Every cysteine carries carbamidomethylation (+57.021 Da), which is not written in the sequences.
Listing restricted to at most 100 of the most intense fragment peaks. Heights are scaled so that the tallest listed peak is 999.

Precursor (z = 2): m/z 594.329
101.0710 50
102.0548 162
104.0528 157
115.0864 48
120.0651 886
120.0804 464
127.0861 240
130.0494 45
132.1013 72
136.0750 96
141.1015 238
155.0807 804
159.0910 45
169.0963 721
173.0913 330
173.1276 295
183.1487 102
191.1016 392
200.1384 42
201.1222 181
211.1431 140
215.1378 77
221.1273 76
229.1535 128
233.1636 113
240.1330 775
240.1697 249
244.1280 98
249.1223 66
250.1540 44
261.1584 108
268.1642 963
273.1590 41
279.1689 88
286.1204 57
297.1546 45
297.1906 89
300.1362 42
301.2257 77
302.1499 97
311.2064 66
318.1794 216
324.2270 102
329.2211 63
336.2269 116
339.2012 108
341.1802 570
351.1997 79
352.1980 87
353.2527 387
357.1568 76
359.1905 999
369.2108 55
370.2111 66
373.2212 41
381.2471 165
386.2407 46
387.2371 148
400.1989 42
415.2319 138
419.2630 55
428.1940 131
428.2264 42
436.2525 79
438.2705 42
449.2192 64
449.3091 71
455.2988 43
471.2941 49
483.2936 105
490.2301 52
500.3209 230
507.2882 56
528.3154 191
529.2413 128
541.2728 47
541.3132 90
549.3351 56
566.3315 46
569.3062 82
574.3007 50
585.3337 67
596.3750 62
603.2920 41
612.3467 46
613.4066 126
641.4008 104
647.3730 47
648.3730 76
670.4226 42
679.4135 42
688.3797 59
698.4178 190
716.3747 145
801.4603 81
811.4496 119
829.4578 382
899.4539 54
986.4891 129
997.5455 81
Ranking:
- GPLIFIGMPAAT, probability 99%
PTMs: none; Elemental formula: C56H90N12O14S; Calculated monoisotopic mass: 1186.6420 Da; Matched intensity: 72%; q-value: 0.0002; From protein: chitinase (LOC116307000, A0A6P8J0J2); Measured neutral mass: 1186.643 Da; Specificity: one end was not made by the enzyme; Residues whose order the peaks leave open: G1-P2, P9-A10
Ion assignments: [(120.0651, "y1"), (191.1016, "y2"), (359.1905, "y4"), (490.2301, "y5"), (155.0807, "b2"), (268.1642, "b3"), (381.2471, "b4"), (528.3154, "b5"), (641.4008, "b6"), (698.4178, "b7"), (829.4578, "b8"), (997.5455, "b10"), (102.0548, "y1-H2O"), (173.0913, "y2-H2O"), (244.1280, "y3-H2O"), (341.1802, "y4-H2O"), (529.2413, "y6-H2O"), (250.1540, "b3-H2O"), (811.4496, "b8-H2O"), (127.0861, "a2"), (240.1697, "a3"), (353.2527, "a4"), (500.3209, "a5"), (613.4066, "a6"), (670.4226, "a7"), (801.4603, "a8"), (141.1015, "internal PA-CO"), (169.0963, "internal PA"), (183.1487, "internal PL-CO"), (211.1431, "internal PL"), (233.1636, "internal IF-CO"), (240.1330, "internal PAA"), (261.1584, "internal IF"), (286.1204, "internal GMP"), (300.1362, "internal MPA"), (302.1499, "internal IGM"), (318.1794, "internal FIG"), (324.2270, "internal PLI"), (357.1568, "internal GMPA"), (449.2192, "internal FIGM"), (471.2941, "internal PLIF"), (104.0528, "M immonium"), (120.0804, "F immonium")]

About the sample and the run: Taxon: Actinia fragacea. Recorded for this sample: extract: SDT buffer protein extract, trypsin digest. Proteolysis: trypsin. What were the spectra measured on? Q Exactive HF.